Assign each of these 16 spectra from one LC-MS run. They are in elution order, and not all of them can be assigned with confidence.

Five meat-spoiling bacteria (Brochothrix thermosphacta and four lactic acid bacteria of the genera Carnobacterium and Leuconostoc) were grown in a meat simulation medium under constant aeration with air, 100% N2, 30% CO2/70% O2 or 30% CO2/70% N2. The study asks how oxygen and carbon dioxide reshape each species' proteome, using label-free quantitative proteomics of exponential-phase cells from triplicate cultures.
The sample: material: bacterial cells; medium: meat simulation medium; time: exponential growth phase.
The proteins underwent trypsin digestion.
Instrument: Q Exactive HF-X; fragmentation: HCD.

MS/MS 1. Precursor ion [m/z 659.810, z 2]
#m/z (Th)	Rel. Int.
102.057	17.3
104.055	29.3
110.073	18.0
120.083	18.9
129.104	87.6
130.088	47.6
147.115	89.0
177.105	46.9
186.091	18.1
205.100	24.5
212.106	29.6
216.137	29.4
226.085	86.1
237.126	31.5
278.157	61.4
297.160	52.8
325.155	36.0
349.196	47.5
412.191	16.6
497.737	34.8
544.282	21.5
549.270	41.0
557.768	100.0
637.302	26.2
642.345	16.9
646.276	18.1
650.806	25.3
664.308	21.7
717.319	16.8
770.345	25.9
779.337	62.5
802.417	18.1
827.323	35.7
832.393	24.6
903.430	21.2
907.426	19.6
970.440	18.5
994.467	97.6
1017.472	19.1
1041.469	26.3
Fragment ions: y1 +K = 147.12, y5 = 544.28, y8 +SNS = 832.39, y9 +A = 903.43, y10 +N = 1017.47, y11++ +P = 557.77, b2 +GF = 205.10, y1-H2O = 129.10, y1-NH3 = 130.09, a2 = 177.11, prec-H2O++ = 650.81, immonium F = 120.08
Proposed sequence: GFPNASNSPQDGK
Estimated probability: 90%
Neutral mass: 1317.605 Da
Order not shown by the fragments: G1-F2, S6-S8, P9-G12

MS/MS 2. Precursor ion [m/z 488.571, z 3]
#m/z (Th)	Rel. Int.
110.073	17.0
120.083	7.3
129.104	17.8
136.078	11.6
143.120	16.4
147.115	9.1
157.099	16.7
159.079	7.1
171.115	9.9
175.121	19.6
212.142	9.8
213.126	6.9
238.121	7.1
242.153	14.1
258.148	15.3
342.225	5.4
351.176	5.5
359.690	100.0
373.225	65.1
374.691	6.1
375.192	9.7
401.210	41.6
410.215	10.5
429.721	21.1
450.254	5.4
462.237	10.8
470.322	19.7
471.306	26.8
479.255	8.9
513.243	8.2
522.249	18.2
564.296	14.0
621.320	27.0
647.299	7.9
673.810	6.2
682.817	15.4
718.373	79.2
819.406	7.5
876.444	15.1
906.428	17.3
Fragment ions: y1 +R = 175.12, y4 +TAD = 462.24, y8 = 906.43, y9++ +H = 522.25, y11++ +SY = 647.30, y12++ +A = 682.82, b2 +VA = 171.12, b3 +S = 258.15, y9-H2O++ = 513.24, y12-H2O++ = 673.81, a2 = 143.12, immonium H = 110.07, immonium Y = 136.08
Proposed sequence: VASYHSDLETADR
Estimated probability: 99%
Neutral mass: 1462.691 Da
Order not shown by the fragments: S6-E9, T10-D12

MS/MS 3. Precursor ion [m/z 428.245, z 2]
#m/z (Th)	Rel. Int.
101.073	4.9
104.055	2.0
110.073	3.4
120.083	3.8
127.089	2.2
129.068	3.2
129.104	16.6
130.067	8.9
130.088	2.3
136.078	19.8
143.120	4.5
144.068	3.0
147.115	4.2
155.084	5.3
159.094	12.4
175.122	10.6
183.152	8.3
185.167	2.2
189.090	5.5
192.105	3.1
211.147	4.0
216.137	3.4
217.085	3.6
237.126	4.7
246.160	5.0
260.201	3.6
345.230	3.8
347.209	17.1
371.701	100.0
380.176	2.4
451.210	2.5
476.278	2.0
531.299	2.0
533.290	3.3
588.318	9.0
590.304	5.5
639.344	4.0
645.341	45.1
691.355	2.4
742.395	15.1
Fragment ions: y1 +R = 175.12, y3 +GI = 345.23, y5 +GE = 531.30, y6 +G = 588.32, y7 +G = 645.34, y8 +P = 742.40, y8++ = 371.70, b2 +LP = 211.15, a2 = 183.15, internal PG-CO = 127.09, internal PG = 155.08
Proposed sequence: LPGGGEGIR
Estimated probability: 99%
Neutral mass: 854.475 Da
Order not shown by the fragments: G5-E6, G7-I8

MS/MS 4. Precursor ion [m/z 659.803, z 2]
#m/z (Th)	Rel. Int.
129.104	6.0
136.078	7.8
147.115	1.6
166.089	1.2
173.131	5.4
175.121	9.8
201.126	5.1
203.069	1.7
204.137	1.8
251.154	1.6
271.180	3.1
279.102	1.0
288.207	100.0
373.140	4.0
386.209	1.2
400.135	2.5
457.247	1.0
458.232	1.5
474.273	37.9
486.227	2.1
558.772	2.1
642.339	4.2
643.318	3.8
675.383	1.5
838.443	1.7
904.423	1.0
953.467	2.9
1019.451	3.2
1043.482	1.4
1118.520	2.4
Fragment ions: y1 +K = 147.12, y2 +G = 204.14, y6 = 675.38, y7 +Y = 838.44, y8 +D = 953.47, y9++ +Y = 558.77, b2 +SD = 203.07, y1-H2O = 129.10, immonium Y = 136.08
Proposed sequence: SDYDYLDKDGK
Estimated probability: 90%
Neutral mass: 1317.591 Da
Order not shown by the fragments: S1-D2, L6-D9

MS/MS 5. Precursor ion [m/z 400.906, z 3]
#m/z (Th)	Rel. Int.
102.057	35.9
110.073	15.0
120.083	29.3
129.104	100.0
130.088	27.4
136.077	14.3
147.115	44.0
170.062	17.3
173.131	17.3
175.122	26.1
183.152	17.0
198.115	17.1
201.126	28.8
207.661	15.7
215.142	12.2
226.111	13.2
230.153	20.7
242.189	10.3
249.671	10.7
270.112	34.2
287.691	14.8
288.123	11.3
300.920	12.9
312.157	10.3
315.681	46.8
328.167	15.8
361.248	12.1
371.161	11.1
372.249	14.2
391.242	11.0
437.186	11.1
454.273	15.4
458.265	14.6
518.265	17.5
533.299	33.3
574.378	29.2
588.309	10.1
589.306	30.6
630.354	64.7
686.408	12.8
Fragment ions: y1 +K = 147.12, y3 +TL = 361.25, y5 +GD = 533.30, y6 +P = 630.35, y6++ = 315.68, b2 +IK = 242.19, y1-H2O = 129.10, y1-NH3 = 130.09, y4-H2O = 458.27, internal PGD = 270.11, internal PGDT = 371.16, immonium E = 102.06
Proposed sequence: IKTVEPGDTLK
Estimated probability: 99%
Neutral mass: 1199.696 Da
Order not shown by the fragments: I1-K2, T3-E5, G7-D8, T9-L10

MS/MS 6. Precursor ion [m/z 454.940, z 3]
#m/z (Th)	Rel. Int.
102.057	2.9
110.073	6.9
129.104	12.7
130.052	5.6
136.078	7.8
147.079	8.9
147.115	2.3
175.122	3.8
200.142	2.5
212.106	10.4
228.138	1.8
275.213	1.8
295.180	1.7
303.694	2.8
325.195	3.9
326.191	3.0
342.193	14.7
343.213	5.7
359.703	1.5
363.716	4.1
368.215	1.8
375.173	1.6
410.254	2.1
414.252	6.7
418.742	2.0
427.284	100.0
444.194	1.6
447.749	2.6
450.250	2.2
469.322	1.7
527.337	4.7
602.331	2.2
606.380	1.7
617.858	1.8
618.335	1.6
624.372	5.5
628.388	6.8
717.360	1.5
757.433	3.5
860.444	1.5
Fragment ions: y1 +R = 175.12, y3 +PA = 343.21, y4 +A = 414.25, y5 +I = 527.34, y6 +T = 628.39, y7 +E = 757.43, y8++ +H = 447.75, y11++ +NIL = 617.86, b4 = 469.32, b5 +H = 606.38, b5++ = 303.69, b6++ +E = 368.22, b7++ +T = 418.74, y3-NH3 = 326.19, b5-NH3++ = 295.18, b6-NH3++ = 359.70, immonium E = 102.06, immonium H = 110.07
Proposed sequence: KNILHETIAPAR
Estimated probability: 99%
Neutral mass: 1361.798 Da
Order not shown by the fragments: N2-L4, P10-A11

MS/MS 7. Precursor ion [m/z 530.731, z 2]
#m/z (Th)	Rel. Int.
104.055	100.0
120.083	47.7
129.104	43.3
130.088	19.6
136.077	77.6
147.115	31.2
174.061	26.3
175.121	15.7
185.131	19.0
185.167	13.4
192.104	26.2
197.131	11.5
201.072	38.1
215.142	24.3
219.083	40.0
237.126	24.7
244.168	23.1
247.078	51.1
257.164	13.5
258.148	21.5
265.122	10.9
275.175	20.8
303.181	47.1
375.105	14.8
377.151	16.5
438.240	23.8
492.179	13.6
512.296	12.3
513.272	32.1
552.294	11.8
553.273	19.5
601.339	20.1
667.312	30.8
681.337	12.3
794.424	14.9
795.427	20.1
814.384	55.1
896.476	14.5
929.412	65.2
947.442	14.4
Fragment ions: y1 +K = 147.12, y2 +Q = 275.18, y3 +Y = 438.24, y4 +D = 553.27, y5 +N = 667.31, y6 +F = 814.38, y7 +D = 929.41, b2 +MD = 247.08, y1-H2O = 129.10, y1-NH3 = 130.09, y2-H2O = 257.16, y2-NH3 = 258.15, a2 = 219.08, internal DFN = 377.15, internal DFND = 492.18, immonium M = 104.06, immonium F = 120.08, immonium Y = 136.08
Proposed sequence: MDFNDYQK
Estimated probability: 99%
Neutral mass: 1059.447 Da
Order not shown by the fragments: none

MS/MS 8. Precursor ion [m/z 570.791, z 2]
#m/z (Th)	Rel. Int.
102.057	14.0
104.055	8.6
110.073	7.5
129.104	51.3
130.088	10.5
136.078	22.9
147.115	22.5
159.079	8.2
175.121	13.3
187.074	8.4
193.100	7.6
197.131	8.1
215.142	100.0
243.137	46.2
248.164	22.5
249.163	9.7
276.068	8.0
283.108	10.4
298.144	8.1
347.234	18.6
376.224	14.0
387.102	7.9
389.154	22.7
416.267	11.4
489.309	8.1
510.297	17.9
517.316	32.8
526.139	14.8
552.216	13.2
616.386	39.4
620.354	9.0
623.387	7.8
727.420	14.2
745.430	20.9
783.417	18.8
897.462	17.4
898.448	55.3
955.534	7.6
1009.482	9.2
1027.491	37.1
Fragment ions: y1 +K = 147.12, y2 +T = 248.16, y3 +V = 347.23, y4 +Y = 510.30, y5 +L = 623.39, y6 +C(+57.02) = 783.42, y7 +D = 898.45, y8 +E = 1027.49, b2 +IE = 243.14, y1-H2O = 129.10, y1-NH3 = 130.09, y8-H2O = 1009.48, a2 = 215.14, internal DC(+57.02) = 276.07, internal DC(+57.02)L = 389.15, internal DC(+57.02)LY = 552.22, immonium E = 102.06, immonium Y = 136.08
Proposed sequence: IEDC(+57.02)LYVTK
Estimated probability: 99%
Neutral mass: 1139.567 Da
Order not shown by the fragments: none

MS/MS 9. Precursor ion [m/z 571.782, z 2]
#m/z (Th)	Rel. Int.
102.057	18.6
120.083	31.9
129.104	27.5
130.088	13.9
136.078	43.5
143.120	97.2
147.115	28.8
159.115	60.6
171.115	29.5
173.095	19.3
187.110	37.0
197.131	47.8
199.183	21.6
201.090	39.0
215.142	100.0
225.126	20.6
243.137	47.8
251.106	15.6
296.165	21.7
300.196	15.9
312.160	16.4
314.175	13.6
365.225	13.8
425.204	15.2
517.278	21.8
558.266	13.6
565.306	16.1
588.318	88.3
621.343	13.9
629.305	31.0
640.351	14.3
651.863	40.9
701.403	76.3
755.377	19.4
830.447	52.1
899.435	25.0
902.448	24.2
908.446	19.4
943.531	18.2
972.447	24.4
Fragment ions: y1 +K = 147.12, y4 +TM(+15.99)Y = 558.27, y5 +A = 629.31, y8 +DDI = 972.45, b2 +GI = 171.12, y1-H2O = 129.10, y1-NH3 = 130.09, y5-CH4SO = 565.31, y8-CH4SO = 908.45, a2 = 143.12, immonium Y = 136.08
Proposed sequence: GIDDIATM(+15.99)YK
Estimated probability: 90%
Neutral mass: 1141.549 Da
Order not shown by the fragments: G1-I2, D3-I5, T7-Y9
Another precursor seems to contribute: EALEIAENVR (2+, m/z 572.31): b2 = 201.09, b3 = 314.18, y4 = 517.28, y5 = 588.32, y6 = 701.40, y7 = 830.45, y8 = 943.53

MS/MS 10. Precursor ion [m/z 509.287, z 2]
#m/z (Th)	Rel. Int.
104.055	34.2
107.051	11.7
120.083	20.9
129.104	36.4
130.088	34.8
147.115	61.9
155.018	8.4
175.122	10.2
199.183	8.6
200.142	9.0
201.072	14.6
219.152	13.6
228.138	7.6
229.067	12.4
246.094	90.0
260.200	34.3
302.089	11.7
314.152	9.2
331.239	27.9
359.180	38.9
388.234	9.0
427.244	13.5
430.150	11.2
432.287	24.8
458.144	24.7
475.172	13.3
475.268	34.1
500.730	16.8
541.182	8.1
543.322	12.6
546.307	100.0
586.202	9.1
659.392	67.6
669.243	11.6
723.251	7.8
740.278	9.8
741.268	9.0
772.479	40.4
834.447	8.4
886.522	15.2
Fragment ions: y1 +R = 175.12, y4 +GGV = 388.23, y5 +S = 475.27, y6 +A = 546.31, y7 +L = 659.39, y8 +L = 772.48, y9 +N = 886.52, b2 +MN = 246.09, b3 +L = 359.18, b2-NH3 = 229.07, internal NL-CO = 200.14, internal NL = 228.14, immonium M = 104.06
Proposed sequence: MNLLASGGVR
Estimated probability: 99%
Neutral mass: 1016.559 Da
Order not shown by the fragments: G7-V9

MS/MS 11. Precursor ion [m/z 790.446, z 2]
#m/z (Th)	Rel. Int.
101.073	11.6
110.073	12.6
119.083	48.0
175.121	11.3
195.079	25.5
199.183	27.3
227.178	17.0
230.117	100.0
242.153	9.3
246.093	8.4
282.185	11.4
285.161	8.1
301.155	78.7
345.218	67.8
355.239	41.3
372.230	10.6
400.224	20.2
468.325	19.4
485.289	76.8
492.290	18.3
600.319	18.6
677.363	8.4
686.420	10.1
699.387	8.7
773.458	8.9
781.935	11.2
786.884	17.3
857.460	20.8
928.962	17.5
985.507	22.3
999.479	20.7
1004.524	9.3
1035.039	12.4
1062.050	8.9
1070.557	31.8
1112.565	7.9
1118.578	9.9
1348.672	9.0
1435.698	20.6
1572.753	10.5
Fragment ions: y8 = 999.48, y9 +I = 1112.57, y11++ +QL = 677.36, b2 +II = 227.18, b3 +Q = 355.24, b4 +L = 468.33, y2-H2O = 246.09, a2 = 199.18, prec-NH3++ = 781.94, immonium Q = 101.07, immonium H = 110.07
Proposed sequence: IIQLIHNKLENMN
Estimated probability: 90%
Neutral mass: 1578.877 Da
Order not shown by the fragments: H6-N13

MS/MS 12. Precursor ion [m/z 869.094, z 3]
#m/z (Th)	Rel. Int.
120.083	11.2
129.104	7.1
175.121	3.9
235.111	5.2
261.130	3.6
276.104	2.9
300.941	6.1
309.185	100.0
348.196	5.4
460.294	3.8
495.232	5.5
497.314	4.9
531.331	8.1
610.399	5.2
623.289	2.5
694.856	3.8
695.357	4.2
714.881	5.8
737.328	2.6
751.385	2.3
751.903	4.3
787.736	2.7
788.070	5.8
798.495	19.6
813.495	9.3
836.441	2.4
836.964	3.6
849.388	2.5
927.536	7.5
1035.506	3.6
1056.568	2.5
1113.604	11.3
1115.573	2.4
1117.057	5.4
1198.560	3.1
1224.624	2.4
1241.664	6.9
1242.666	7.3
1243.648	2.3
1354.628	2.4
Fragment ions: y1 +R = 175.12, y6 = 737.33, y9 +GQL = 1035.51, y10 +Y = 1198.56, y12 +GV = 1354.63, y20++ = 1117.06, y21+++ +K = 787.74, b13-H2O++ = 695.36, y21+++ isotope = 788.07
Proposed sequence: DEKGENIQLSHGVYGQLMESTNR
Estimated probability: 90%
Neutral mass: 2604.260 Da
Order not shown by the fragments: D1-E2, G4-H11, G12-V13, G15-L17, M18-N22
Another precursor seems to contribute: YALM(+15.99)QGEEPAVATAIR (2+, m/z 868.45): b2 = 235.11, b3 = 348.20, y4 = 460.29, b4 = 495.23, y5 = 531.33, b5 = 623.29, y8 = 798.50, y9 = 927.54, y11 = 1113.60, y12 = 1241.66

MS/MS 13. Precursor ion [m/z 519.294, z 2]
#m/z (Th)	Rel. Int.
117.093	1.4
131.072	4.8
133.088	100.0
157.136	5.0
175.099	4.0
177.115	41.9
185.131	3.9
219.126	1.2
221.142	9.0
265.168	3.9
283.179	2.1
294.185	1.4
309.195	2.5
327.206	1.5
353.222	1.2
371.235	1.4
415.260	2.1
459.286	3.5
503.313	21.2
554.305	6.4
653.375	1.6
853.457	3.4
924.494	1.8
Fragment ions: y2 +FK = 294.19, y4 +PY = 554.31, y5 +V = 653.38, y7 +AE = 853.46, y8 +A = 924.49, b2 +LA = 185.13, a2 = 157.14
Proposed sequence: LAAEVPYFK
Estimated probability: 90%
Neutral mass: 1036.573 Da
Order not shown by the fragments: A3-E4, P6-Y7, F8-K9

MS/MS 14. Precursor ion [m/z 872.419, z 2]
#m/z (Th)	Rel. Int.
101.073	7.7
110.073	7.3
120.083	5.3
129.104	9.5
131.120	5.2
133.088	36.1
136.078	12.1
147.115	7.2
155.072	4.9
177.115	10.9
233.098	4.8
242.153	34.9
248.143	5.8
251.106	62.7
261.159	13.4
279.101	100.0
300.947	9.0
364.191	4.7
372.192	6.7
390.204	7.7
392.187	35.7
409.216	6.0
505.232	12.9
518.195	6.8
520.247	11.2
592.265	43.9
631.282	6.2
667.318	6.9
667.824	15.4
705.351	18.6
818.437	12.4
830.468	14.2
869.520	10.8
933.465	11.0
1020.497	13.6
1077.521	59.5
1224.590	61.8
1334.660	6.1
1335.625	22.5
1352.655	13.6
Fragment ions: y1 +K = 147.12, y2 +N = 261.16, y3 +E = 390.20, y4 +D = 505.23, y5 +S = 592.27, y6 +L = 705.35, y7 +L = 818.44, y8 +D = 933.47, y9 +S = 1020.50, y10 +G = 1077.52, y11 +F = 1224.59, y12 +Q = 1352.66, b2 +DY = 279.10, b3 +I = 392.19, b4 +Q = 520.25, b5 +F = 667.32, y1-H2O = 129.10, y3-H2O = 372.19, y12-NH3 = 1335.63, y12-H2O++ = 667.82, a2 = 251.11, a3 = 364.19, internal IQ = 242.15, immonium Q = 101.07, immonium F = 120.08, immonium Y = 136.08
Proposed sequence: DYIQFGSDLLSDENK
Estimated probability: 99%
Neutral mass: 1742.823 Da
Order not shown by the fragments: D1-Y2

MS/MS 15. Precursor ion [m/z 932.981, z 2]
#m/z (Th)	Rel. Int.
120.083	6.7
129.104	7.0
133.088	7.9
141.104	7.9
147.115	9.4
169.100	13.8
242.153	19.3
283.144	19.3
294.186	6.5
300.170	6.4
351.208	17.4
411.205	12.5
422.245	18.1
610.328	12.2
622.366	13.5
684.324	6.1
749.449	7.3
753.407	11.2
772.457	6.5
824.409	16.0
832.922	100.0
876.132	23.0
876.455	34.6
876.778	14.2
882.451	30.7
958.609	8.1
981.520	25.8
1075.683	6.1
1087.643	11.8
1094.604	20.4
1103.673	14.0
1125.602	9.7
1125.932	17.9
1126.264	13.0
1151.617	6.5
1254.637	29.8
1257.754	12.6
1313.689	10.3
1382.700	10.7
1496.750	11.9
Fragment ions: y1 +K = 147.12, y2 +F = 294.19, y3 +G = 351.21, y4 +A = 422.25, y6 +SI = 622.37, y7 +M = 753.41, y8 +E = 882.45, y9 +V = 981.52, y10 +L = 1094.60, y11 +C(+57.02) = 1254.64, y12 +Q = 1382.70, y13 +N = 1496.75, y15++ +PA = 832.92, y1-H2O = 129.10, y15-NH3++ = 824.41, internal PA-CO = 141.10, internal PA = 169.10, internal IAG = 242.15, internal PAN = 283.14, internal PANQ = 411.21, internal PANQC(+57.02)L = 684.32, immonium F = 120.08
Proposed sequence: LSPANQC(+57.02)LVEMSIAGFK
Estimated probability: 99%
Neutral mass: 1863.947 Da
Order not shown by the fragments: L1-S2, P3-A4, S12-I13

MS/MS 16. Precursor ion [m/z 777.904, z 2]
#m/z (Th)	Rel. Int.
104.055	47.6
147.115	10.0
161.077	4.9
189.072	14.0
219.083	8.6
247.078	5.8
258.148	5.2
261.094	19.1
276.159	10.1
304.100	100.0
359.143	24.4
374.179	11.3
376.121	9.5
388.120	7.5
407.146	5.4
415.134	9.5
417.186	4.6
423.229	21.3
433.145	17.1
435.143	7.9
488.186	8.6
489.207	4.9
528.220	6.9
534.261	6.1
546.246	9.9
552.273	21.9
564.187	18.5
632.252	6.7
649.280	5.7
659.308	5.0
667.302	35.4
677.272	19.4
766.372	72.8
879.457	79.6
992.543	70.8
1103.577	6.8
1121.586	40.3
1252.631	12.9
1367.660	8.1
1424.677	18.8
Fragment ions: y1 +K = 147.12, b2 +SM = 219.08, immonium M = 104.06
Proposed sequence: SMQQFFGQMPLLK
Estimated probability: 60%
Neutral mass: 1553.793 Da